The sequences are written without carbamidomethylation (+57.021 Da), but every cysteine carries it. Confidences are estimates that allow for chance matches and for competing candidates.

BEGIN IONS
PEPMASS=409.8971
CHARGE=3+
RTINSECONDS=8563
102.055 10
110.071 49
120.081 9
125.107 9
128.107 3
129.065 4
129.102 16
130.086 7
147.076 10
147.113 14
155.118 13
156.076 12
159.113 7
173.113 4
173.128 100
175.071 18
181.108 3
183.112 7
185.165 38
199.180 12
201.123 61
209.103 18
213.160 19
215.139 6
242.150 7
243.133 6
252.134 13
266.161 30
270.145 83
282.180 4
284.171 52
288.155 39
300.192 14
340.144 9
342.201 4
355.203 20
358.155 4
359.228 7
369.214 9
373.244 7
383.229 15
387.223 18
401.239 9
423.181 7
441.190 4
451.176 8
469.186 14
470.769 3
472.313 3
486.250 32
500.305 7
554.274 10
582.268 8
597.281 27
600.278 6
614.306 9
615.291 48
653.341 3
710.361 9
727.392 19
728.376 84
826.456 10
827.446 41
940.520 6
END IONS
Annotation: 147.113: y1 +K | 284.171: y2 +H | 355.203: y3 +A | 486.250: y4 +M | 615.291: y5 +Q[Deamidated] | 728.376: y6 +I | 827.446: y7 +V | 940.520: y8 +L | 470.769: y8++ | 201.123: b2 +LS | 288.155: b3 +S | 401.239: b4 +L | 500.305: b5 +V | 129.102: y1-H2O | 130.086: y1-NH3 | 266.161: y2-H2O | 183.112: b2-H2O | 270.145: b3-H2O | 383.229: b4-H2O | 173.128: a2 | 373.244: a4 | 472.313: a5 | 147.076: internal SS-CO | 175.071: internal SS | 181.108: internal AH-CO | 185.165: internal LV-CO | 209.103: internal AH | 213.160: internal LV | 215.139: internal IQ[Deamidated]-CO | 243.133: internal IQ[Deamidated] | 282.180: internal SLV-H2O | 300.192: internal SLV | 340.144: internal MAH | 342.201: internal VIQ[Deamidated] | 387.223: internal SSLV | 469.186: internal Q[Deamidated]MAH | 110.071: immonium H
Peptide: LSSLVIQ[Deamidated]MAHK, probability 99%
Monoisotopic mass: 1226.6693 Da
Precursor mass error: +0.1 ppm
Bond coverage: 9 of 10
From protein: A-kinase anchor protein 4 (AKAP4, Q5JQC9)
Residues: 224-234
Measured neutral mass: 1226.669 Da
Stretches of unproven order: L1-S2

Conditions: Sample organism: Homo sapiens. Recorded for this sample: material: ejaculated spermatozoa. Proteins were proteolysed with trypsin. Ion dissociation was performed by HCD.